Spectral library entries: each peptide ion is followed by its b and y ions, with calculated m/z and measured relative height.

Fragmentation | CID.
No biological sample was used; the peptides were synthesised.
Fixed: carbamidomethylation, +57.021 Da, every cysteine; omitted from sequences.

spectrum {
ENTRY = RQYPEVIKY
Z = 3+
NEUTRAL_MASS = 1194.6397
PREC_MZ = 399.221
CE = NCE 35
idx|Product m/z|Int. [%]|ion
1|143.0871|1|b2++
2|182.0812|75|y1
3|212.1337|3|y3++
4|224.6188|3|b3++
5|261.6679|37|y4++
6|273.1452|24|b4++
7|285.1670|36|b2
8|310.1761|16|y2
9|326.1892|15|y5++
10|337.6665|67|b5++
11|374.7156|66|y6++
12|387.2007|100|b6++
13|423.2602|77|y3
14|443.7427|19|b7++
15|448.2303|98|b3
16|456.2473|19|y7++
17|507.7902|83|b8++
18|522.3286|93|y4
19|545.2831|3|b4
20|651.3712|17|y5
21|674.3256|46|b5
22|748.4240|6|y6
23|773.3940|3|b6
24|886.4781|4|b7
25|911.4873|1|y7
}

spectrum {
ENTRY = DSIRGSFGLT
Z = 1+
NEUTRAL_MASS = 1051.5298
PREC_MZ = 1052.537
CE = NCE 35
idx|Product m/z|Int. [%]|ion
1|316.1503|1|b3
2|437.2395|1|y4
3|472.2514|6|b4
4|524.2715|1|y5
5|529.2729|1|b5
6|581.2930|1|y6
7|616.3049|1|b6
8|737.3940|2|y7
9|763.3734|2|b7
10|820.3948|4|b8
11|850.4781|3|y8
12|933.4789|20|b9
13|937.5101|100|y9
}

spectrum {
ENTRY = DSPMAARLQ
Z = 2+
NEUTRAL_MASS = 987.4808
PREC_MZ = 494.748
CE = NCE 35
idx|Product m/z|Int. [%]|ion
1|147.0764|6|y1
2|203.0663|1|b2
3|244.1530|5|y4++
4|260.1605|5|y2
5|300.1190|2|b3
6|345.1918|1|y6++
7|365.1711|2|b7++
8|393.7182|100|y7++
9|416.2616|7|y3
10|431.1595|5|b4
11|487.2987|22|y4
12|502.1966|3|b5
13|558.3358|9|y5
14|573.2337|3|b6
15|689.3763|4|y6
16|729.3348|5|b7
17|786.4291|4|y7
18|842.4189|14|b8
19|873.4611|1|y8
}

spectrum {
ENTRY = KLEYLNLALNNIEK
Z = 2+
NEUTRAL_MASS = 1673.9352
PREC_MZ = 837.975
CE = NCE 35
idx|Product m/z|Int. [%]|ion
1|242.1863|2|b2
2|276.1554|7|y2
3|371.2289|9|b3
4|389.2395|5|y3
5|401.2269|1|y7++
6|457.7689|1|y8++
7|473.2738|1|b8++
8|503.2824|12|y4
9|514.7904|1|y9++
10|529.8159|2|b9++
11|534.2922|10|b4
12|571.3324|1|y10++
13|617.3253|38|y5
14|643.8588|10|b11++
15|647.3763|32|b5
16|700.4008|11|b12++
17|717.3854|1|y12++
18|730.4094|54|y6
19|761.4192|12|b6
20|764.9221|2|b13++
21|773.9274|3|y13++
22|801.4465|100|y7
23|874.5033|34|b7
24|914.5306|43|y8
25|945.5404|32|b8
26|1028.5735|92|y9
27|1058.6245|32|b9
28|1141.6576|47|y10
29|1172.6674|13|b10
30|1286.7103|13|b11
31|1304.7208|44|y11
32|1399.7944|24|b12
33|1433.7634|41|y12
34|1528.8369|17|b13
35|1546.8475|25|y13
}

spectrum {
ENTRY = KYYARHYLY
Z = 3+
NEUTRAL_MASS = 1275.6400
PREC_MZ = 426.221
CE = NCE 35
idx|Product m/z|Int. [%]|ion
1|182.0812|24|y1
2|228.1181|1|b3++
3|263.6367|1|b4++
4|295.1652|3|y2
5|298.1474|1|y4++
6|341.6872|1|b5++
7|376.1979|1|y5++
8|410.2166|5|b6++
9|411.7165|1|y6++
10|455.2289|1|b3
11|458.2286|1|y3
12|491.7483|17|b7++
13|493.2481|3|y7++
14|526.2660|2|b4
15|548.2903|100|b8++
16|574.7798|19|y8++
17|595.2875|1|y4
18|682.3671|1|b5
19|819.4260|1|b6
20|822.4257|1|y6
21|982.4894|1|b7
22|985.4890|1|y7
}

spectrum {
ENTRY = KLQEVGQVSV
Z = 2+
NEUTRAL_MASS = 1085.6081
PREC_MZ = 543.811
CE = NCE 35
idx|Product m/z|Int. [%]|ion
1|205.1183|40|y2
2|242.1863|3|b2
3|304.1867|15|y3
4|328.1923|1|b6++
5|370.2449|14|b3
6|392.2216|2|b7++
7|432.2453|5|y4
8|441.7558|18|b8++
9|485.2718|81|b9++
10|489.2667|56|y5
11|499.2875|17|b4
12|588.3351|16|y6
13|598.3559|79|b5
14|655.3774|8|b6
15|717.3777|14|y7
16|783.4359|30|b7
17|845.4363|4|y8
18|882.5043|100|b8
19|958.5204|1|y9
20|969.5364|10|b9
}

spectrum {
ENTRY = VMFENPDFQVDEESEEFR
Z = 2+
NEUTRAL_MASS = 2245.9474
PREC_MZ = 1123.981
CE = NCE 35
idx|Product m/z|Int. [%]|ion
1|322.1874|3|y2
2|378.1846|2|b3
3|451.2299|8|y3
4|507.2272|4|b4
5|570.2462|1|y9++
6|580.2725|5|y4
7|621.2701|18|b5
8|634.2755|1|y10++
9|667.3046|23|y5
10|707.8097|1|y11++
11|718.3229|2|b6
12|765.3232|1|y12++
13|796.3472|17|y6
14|813.8495|14|y13++
15|833.3498|7|b7
16|870.8710|12|y14++
17|925.3898|21|y7
18|935.3923|9|y15++
19|980.4182|15|b8
20|1008.9265|31|y16++
21|1040.4167|64|y8
22|1074.4468|6|y17++
23|1108.4768|13|b9
24|1139.4851|35|y9
25|1207.5452|23|b10
26|1267.5437|35|y10
27|1322.5721|8|b11
28|1414.6121|23|y11
29|1451.6147|5|b12
30|1529.6390|9|y12
31|1580.6573|8|b13
32|1626.6918|100|y13
33|1667.6893|3|b14
34|1740.7347|18|y14
35|1796.7319|3|b15
36|1869.7773|2|y15
37|1925.7745|4|b16
}

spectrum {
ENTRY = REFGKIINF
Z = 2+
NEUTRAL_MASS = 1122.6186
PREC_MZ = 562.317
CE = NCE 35
idx|Product m/z|Int. [%]|ion
1|166.0863|2|y1
2|280.1292|35|y2
3|286.1510|5|b2
4|309.6715|1|b5++
5|366.2136|7|b6++
6|393.2133|12|y3
7|419.7447|1|y7++
8|422.7556|27|b7++
9|433.2194|8|b3
10|479.7771|34|b8++
11|484.2660|1|y8++
12|490.2408|7|b4
13|506.2973|4|y4
14|618.3358|32|b5
15|634.3923|1|y5
16|691.4138|2|y6
17|731.4199|43|b6
18|838.4822|3|y7
19|844.5040|100|b7
20|958.5469|1|b8
21|967.5247|3|y8
}

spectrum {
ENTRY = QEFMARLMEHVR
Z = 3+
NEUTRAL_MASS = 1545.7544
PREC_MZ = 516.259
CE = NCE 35
idx|Product m/z|Int. [%]|ion
1|175.1190|6|y1
2|206.1268|3|y3++
3|258.1085|4|b2
4|270.6481|2|y4++
5|274.1874|4|y2
6|336.1683|3|y5++
7|382.1814|2|b6++
8|392.7104|1|y6++
9|405.1768|2|b3
10|411.2463|15|y3
11|470.7609|14|y7++
12|504.2437|37|b8++
13|506.2794|70|y8++
14|536.2173|1|b4
15|540.2889|20|y4
16|568.7650|1|b9++
17|571.7997|38|y9++
18|607.2545|1|b5
19|637.2944|2|b10++
20|645.3339|100|y10++
21|671.3293|8|y5
22|709.8552|5|y11++
23|763.3556|1|b6
24|784.4134|5|y6
25|876.4396|1|b7
26|940.5145|1|y7
27|1007.4801|1|b8
28|1011.5516|1|y8
29|1136.5227|1|b9
30|1142.5922|1|y9
}

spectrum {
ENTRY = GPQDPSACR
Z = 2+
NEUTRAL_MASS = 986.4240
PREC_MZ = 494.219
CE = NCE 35
idx|Product m/z|Int. [%]|ion
1|155.0815|3|b2
2|175.1190|4|y1
3|283.1401|8|b3
4|295.6394|11|y5++
5|335.1496|4|y2
6|353.1529|1|y6++
7|398.1670|68|b4
8|406.1867|5|y3
9|417.1822|16|y7++
10|465.7085|6|y8++
11|495.2198|2|b5
12|582.2518|3|b6
13|590.2715|100|y5
14|653.2889|3|b7
15|705.2985|38|y6
16|813.3196|19|b8
17|833.3571|8|y7
}

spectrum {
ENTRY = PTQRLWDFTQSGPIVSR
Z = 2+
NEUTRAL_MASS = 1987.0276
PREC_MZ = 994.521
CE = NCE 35
idx|Product m/z|Int. [%]|ion
1|327.1663|1|b3
2|361.2194|1|y3
3|422.2378|1|y8++
4|474.3035|1|y4
5|483.2674|3|b4
6|546.2958|1|y10++
7|571.3562|2|y5
8|573.2905|1|b9++
9|596.3515|2|b5
10|628.3777|4|y6
11|637.3198|1|b10++
12|680.8359|1|b11++
13|709.3466|1|b12++
14|715.4097|5|y7
15|753.3910|1|y13++
16|757.8730|1|b13++
17|782.4308|5|b6
18|814.4150|1|b14++
19|831.4415|2|y14++
20|843.4683|3|y8
21|895.4708|3|y15++
22|897.4577|88|b7
23|907.4652|1|b16++
24|944.5160|6|y9
25|945.9947|4|y16++
26|1044.5261|3|b8
27|1091.5844|100|y10
28|1145.5739|2|b9
29|1206.6113|8|y11
30|1273.6324|4|b10
31|1360.6644|2|b11
32|1392.6907|7|y12
33|1417.6859|3|b12
34|1505.7747|5|y13
35|1514.7386|1|b13
36|1627.8228|2|b14
37|1726.8911|1|b15
38|1813.9232|2|b16
}

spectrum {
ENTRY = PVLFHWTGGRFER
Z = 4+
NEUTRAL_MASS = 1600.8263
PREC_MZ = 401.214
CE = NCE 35
idx|Product m/z|Int. [%]|ion
1|175.1190|3|y1
2|197.1284|7|b2
3|203.1152|1|y4+++
4|222.1224|1|y5+++
5|226.1186|1|y3++
6|241.1295|1|y6+++
7|297.6736|11|b5++
8|304.1616|1|y2
9|304.1692|1|y4++
10|310.2125|3|b3
11|336.8385|4|y8+++
12|361.1906|8|y6++
13|382.5248|27|y9+++
14|384.5418|2|b10+++
15|390.7132|6|b6++
16|411.7145|30|y7++
17|431.5476|18|y10+++
18|433.5646|1|b11+++
19|441.2371|1|b7++
20|451.2299|1|y3
21|457.2809|7|b4
22|469.2423|100|y11+++
23|469.7478|100|b8++
24|476.5788|1|b12+++
25|498.2585|1|b9++
26|502.2651|48|y12+++
27|504.7541|49|y8++
28|573.2836|19|y9++
29|576.3091|1|b10++
30|594.3398|9|b5
31|646.8178|9|y10++
32|664.3525|1|y5
33|703.3598|1|y11++
34|714.3646|1|b12++
35|721.3740|1|y6
36|780.4191|1|b6
37|822.4217|1|y7
38|881.4669|1|b7
}

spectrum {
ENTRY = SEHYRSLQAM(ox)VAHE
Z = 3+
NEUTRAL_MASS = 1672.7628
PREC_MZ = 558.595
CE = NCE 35
idx|Product m/z|Int. [%]|ion
1|217.0819|6|b2
2|228.1161|1|y4++
3|259.1057|1|b4++
4|285.1194|19|y2
5|301.6338|2|y5++
6|337.1523|8|y6++
7|337.1562|8|b5++
8|354.1408|14|b3
9|356.1565|10|y3
10|380.6723|9|b6++
11|401.1816|3|y7++
12|437.2143|22|b7++
13|455.2249|9|y4
14|457.7237|2|y8++
15|501.2397|43|y9++
16|501.2436|43|b8++
17|517.2042|8|b4
18|579.2902|15|y10++
19|602.2603|12|y5
20|610.2798|43|b10++
21|659.8141|37|b11++
22|660.8219|74|y11++
23|673.2974|34|y6
24|673.3052|34|b5
25|695.3326|55|b12++
26|729.3513|100|y12++
27|760.3373|4|b6
28|763.8621|26|b13++
29|793.8726|1|y13++
30|801.3560|14|y7
31|873.4213|10|b7
32|914.4400|1|y8
33|1001.4720|5|y9
34|1001.4799|5|b8
35|1072.5171|2|b9
36|1157.5731|1|y10
37|1219.5525|1|b10
38|1318.6208|1|b11
39|1389.6580|1|b12
}